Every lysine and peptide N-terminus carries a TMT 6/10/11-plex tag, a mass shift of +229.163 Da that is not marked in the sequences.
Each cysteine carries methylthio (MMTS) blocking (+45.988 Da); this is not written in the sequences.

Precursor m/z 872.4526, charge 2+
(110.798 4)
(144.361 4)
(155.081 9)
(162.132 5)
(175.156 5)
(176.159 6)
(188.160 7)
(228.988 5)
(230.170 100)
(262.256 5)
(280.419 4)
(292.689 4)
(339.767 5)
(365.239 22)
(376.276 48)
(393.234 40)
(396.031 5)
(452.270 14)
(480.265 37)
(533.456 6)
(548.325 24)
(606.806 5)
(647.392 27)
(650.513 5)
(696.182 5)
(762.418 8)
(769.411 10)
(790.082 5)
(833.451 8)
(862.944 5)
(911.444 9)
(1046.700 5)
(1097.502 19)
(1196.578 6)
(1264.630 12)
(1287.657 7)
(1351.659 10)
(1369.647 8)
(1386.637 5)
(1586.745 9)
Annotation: internal-PG = 155.081, tag ion = 230.170, a1 = 365.239, y1 = 376.276, b1 = 393.234, a2 = 452.270, b2 = 480.265, y3 = 548.325, y4 = 647.392, y5 = 762.418, y6 = 833.451, b6 = 911.444, b8 = 1097.502, b9 = 1196.578, y10 = 1264.630, y11 = 1351.659
Sequence: YSPGYNADVGDK
ID confidence: very high, 99%
Modified residues: only the fixed ones
Monoisotopic mass: 1742.8881 Da
Mass error: +1.5 ppm
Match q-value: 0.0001
Protein: NADH dehydrogenase [ubiquinone] 1 alpha subcomplex subunit 10, mitochondrial (NDUFA10, A0A5F9D3C7)
Position in protein: 339-350
Protein's organism: Oryctolagus cuniculus
Precursor neutral mass: 1742.891 Da

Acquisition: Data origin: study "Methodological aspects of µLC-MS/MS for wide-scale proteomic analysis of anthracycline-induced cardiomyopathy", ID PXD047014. Sample species: Oryctolagus cuniculus. Experimental condition: strain: New Zealand White; material: left ventricular myocardium; tmt channels: daunorubicin-treated and saline control, 3 animals each. For digestion, trypsin was used. Tandem mass spectra were obtained on Q Exactive by means of HCD fragmentation.